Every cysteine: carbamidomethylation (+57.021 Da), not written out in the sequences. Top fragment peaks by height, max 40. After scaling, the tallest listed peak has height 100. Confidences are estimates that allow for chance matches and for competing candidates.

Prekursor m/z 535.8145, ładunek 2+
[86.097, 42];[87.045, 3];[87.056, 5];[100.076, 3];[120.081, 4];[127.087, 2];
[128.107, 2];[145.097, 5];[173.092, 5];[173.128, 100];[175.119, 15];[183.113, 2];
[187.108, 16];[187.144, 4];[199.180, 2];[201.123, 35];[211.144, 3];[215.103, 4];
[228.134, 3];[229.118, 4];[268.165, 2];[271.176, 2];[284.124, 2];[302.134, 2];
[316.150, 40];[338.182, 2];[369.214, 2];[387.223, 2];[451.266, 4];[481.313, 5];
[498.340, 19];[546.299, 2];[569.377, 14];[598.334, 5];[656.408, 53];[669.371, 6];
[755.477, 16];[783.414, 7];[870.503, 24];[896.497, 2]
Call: SLDVSAPLLR
Estimated probability: 0.99
Modifications: none; Cleavages seen: 6 of 9; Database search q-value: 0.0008; Residues the ladder does not order: S1-L2, P7-L9
Peak labels:
- 86.097: Imm-L/I
- 173.128: a2
- 175.119: y1
- 183.113: b2-H2O
- 187.108: int VS
- 201.123: b2
- 211.144: int PL
- 215.103: int DV
- 229.118: int LD
- 271.176: y2-NH3
- 284.124: int DVS-H2O
- 302.134: int DVS
- 316.150: b3
- 369.214: int SAPL
- 481.313: y4-NH3
- 498.340: y4
- 569.377: y5
- 656.408: y6
- 755.477: y7
- 870.503: y8

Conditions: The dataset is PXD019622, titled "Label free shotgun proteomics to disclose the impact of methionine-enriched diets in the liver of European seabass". Derived from Dicentrarchus labrax. Recorded for this sample: material: liver; time: 85 days of feeding. Proteins were digested with trypsin. Measurements were performed with Q Exactive as the instrument.